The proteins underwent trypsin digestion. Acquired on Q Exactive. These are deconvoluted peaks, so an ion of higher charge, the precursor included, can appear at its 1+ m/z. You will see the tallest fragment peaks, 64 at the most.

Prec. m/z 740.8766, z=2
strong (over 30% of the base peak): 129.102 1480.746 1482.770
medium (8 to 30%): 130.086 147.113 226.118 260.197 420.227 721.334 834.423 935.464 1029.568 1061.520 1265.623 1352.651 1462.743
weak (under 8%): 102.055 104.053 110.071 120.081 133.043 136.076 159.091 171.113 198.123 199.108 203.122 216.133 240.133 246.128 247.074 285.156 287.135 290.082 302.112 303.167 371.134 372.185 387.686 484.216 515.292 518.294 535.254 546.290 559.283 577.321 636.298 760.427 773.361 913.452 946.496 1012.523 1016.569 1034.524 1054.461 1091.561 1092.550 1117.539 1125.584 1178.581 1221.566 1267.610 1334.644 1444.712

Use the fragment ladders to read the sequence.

The precursor at m/z 740.8766 with charge 2+ has a neutral mass of 1479.739 Da.

y ions, from the C-terminus, starting at water plus a proton (19.018):
y1 147.113: +128.095 = K
y2 260.197: +113.084 = L/I
y3 420.227: +160.030 = C(+57.02)
y4 535.254: +115.027 = D
y5 721.334: +186.080 = W
y6 834.423: +113.089 = L/I
y7 935.464: +101.041 = T
y8 1034.524: +99.060 = V
y9 1091.561: +57.037 = G
y10 1178.581: +87.020 = S
y11 1265.623: +87.042 = S
y12 1352.651: +87.028 = S
The last y ion falls 128.09 short of MH+, which corresponds to K

b ladder from the N-terminus, baseline proton = 1.007:
b2 216.133: +215.126 = a gap (could be K + S, in either order)
b3 303.167: +87.034 = S
b? 546.290: +243.123 = a gap (could be D + K, or R + S, in either order)
b? 760.427: +214.137 = a gap (could be L/I + T, in either order)
b? 946.496: +186.069 = W
b? 1061.520: +115.024 = D
b? 1221.566: +160.046 = C(+57.02)
b? 1334.644: +113.078 = L/I
Delta mass, final b ion to full peptide (MH+ minus water): 128.09 = K

The peptide matched here is KSSSGVTLWDC[Carbamidomethyl]IK; its mass is calculated as 1479.739 Da. The mass differences alone cannot distinguish L from I.

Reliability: confident, 99%
Annotation:
147.11: y1 +K
260.20: y2 +I
420.23: y3 +C[Carbamidomethyl]
535.25: y4 +D
721.33: y5 +W
834.42: y6 +L
935.46: y7 +T
1034.52: y8 +V
1091.56: y9 +G
1178.58: y10 +S
1265.62: y11 +S
1352.65: y12 +S
216.13: b2 +KS
303.17: b3 +S
546.29: b6 +SGV
760.43: b8 +TL
946.50: b9 +W
1061.52: b10 +D
1221.57: b11 +C[Carbamidomethyl]
1334.64: b12 +I
129.10: y1-H2O
130.09: y1-NH3
198.12: b2-H2O
199.11: b2-NH3
285.16: b3-H2O
372.19: b4-H2O
518.29: a6
1480.75: parent
133.04: imm(C(cam))
159.09: imm(W)